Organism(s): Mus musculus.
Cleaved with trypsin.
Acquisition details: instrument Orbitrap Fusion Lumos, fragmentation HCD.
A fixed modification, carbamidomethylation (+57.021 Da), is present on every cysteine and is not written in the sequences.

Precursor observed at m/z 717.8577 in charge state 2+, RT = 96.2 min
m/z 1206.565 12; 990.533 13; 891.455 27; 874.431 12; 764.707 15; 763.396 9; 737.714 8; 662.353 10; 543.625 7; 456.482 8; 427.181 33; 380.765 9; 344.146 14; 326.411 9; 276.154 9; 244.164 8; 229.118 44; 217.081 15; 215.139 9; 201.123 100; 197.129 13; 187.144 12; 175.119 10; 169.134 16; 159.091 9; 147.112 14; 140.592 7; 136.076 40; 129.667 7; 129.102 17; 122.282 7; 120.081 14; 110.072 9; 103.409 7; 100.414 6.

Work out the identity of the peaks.
  147.112 y1 +K
  276.154 y2 +E
  662.353 y5 +WSL
  763.396 y6 +T
  891.455 y7 +Q
  990.533 y8 +V
  229.118 b2 +DL
  344.146 b3 +D
  129.102 y1-H2O
  874.431 y7-NH3
  427.181 b4-H2O
  201.123 a2
  217.081 int(DT)
  159.091 W immonium

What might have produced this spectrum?
DLDTVQTWSLEK
How sure: confident
Other possibilities: nothing close